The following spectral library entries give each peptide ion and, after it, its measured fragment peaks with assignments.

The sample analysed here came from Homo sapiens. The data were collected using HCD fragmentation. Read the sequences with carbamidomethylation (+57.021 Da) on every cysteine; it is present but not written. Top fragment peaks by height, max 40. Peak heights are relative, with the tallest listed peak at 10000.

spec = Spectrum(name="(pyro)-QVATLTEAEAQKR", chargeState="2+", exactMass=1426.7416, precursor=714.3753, mzs=[145.096, 173.091, 175.119, 187.143, 215.137, 282.144, 303.211, 355.198, 365.181, 383.191, 431.270, 450.268, 457.248, 466.741, 478.265, 496.274, 502.309, 523.284, 573.808, 579.310, 597.323, 609.326, 631.350, 632.345, 637.284, 676.306, 685.317, 685.803, 694.329, 696.363, 697.814, 702.387, 705.372, 706.330, 706.820, 708.349, 831.430, 932.478, 1045.562, 1146.611], intensities=[666, 468, 1279, 487, 607, 1025, 511, 974, 5453, 4759, 744, 831, 497, 1487, 2495, 856, 1954, 1060, 1696, 1392, 1191, 883, 2109, 498, 1064, 828, 4433, 743, 919, 599, 1284, 4082, 1573, 3053, 2539, 683, 4838, 10000, 3478, 439], ion=["AT-CO internal", "AT internal", "y1", "TL-CO internal", "TL internal", "b3", "y2", "a4", "b4-H2O", "b4", "y3", "", "", "y8 2+", "b5-H2O", "b5", "y4", "y9 2+", "y10 2+", "b6-H2O", "b6", "y11 2+", "y5", "", "", "", "", "", "", "", "", "y6", "precursor-H2O 2+", "", "", "b7-H2O", "y7", "y8", "y9", "y10"])
Match confidence: almost certain

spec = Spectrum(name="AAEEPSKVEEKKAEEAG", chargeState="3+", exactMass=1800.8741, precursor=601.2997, mzs=[127.087, 129.103, 143.082, 147.113, 155.081, 171.076, 173.093, 175.119, 201.088, 216.135, 226.119, 231.098, 241.082, 249.052, 259.093, 267.063, 272.124, 313.188, 330.130, 544.603, 582.304, 604.295, 628.331, 639.810, 652.329, 663.850, 670.341, 683.845, 701.367, 732.359, 756.887, 757.380, 767.874, 816.401, 821.901, 830.409, 845.416, 861.429, 990.480, 1089.543], intensities=[1292, 10000, 7549, 1267, 2003, 2686, 2505, 1248, 2861, 2048, 1063, 1718, 1639, 2905, 1820, 2004, 1722, 2795, 1101, 1660, 1799, 1517, 1273, 1179, 1052, 2445, 1215, 1117, 6548, 3057, 1587, 1669, 2371, 1475, 1172, 1729, 1064, 1082, 1630, 1931], ion=["", "", "b2", "", "", "", "", "", "", "", "", "", "", "", "", "", "b3", "PSK internal", "AEE internal", "", "", "y6", "", "", "", "b12 2+", "PSKVEE internal", "", "y13 2+", "", "y14-H2O 2+", "y14-NH3 2+", "", "", "y15-NH3 2+", "y15 2+", "", "y8", "y9", "y10"])
Match confidence: almost certain